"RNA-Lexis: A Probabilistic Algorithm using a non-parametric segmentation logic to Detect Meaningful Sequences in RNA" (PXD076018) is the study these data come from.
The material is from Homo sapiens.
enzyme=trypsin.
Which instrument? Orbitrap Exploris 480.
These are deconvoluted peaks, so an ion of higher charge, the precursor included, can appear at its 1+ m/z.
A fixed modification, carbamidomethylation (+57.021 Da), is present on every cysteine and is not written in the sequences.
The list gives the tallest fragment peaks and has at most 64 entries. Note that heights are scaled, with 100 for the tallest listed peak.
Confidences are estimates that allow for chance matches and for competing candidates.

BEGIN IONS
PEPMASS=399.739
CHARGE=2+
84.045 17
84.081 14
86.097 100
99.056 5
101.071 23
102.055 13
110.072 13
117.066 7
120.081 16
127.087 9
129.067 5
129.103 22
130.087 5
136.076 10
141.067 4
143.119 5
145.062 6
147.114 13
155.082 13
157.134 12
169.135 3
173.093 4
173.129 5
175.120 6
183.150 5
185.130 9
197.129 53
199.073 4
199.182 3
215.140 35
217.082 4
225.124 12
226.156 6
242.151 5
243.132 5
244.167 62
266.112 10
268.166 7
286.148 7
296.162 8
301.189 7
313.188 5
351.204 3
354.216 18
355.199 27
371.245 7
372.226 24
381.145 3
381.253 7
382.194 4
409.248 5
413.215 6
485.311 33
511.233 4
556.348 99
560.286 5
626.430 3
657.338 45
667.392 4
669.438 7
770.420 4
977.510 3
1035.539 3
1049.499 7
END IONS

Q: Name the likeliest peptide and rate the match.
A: ELALQPK [99%]

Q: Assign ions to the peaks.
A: 86.10 is immonium L/I, 556.35 is y5, 244.17 is y2, 215.14 is a2, 485.31 is y4, 355.20 is y3-NH3, 372.23 is y3, 101.07 is immonium Q, 129.10 is y1-H2O, 354.22 is y3-H2O, 84.05 is immonium E-H2O, 84.08 is immonium K-NH3, 147.11 is y1, 102.06 is a1, 157.13 is int(LA-CO), 225.12 is b2-H2O, 185.13 is int(LA), 296.16 is b3-H2O, 669.44 is y6, 226.16 is y2-H2O, 130.09 is y1-NH3, 243.13 is b2, 242.15 is int(LQ), 313.19 is int(ALQ), 409.25 is b4-H2O

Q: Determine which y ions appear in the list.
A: y1, y2, y3, y4, y5 and y6.

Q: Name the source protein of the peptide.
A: Glycine--tRNA ligase (GARS1, P41250), residues 109 to 115.

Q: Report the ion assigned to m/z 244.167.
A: mz=244.167; ion=y2; description=the last 2 residues (PK), charge 1+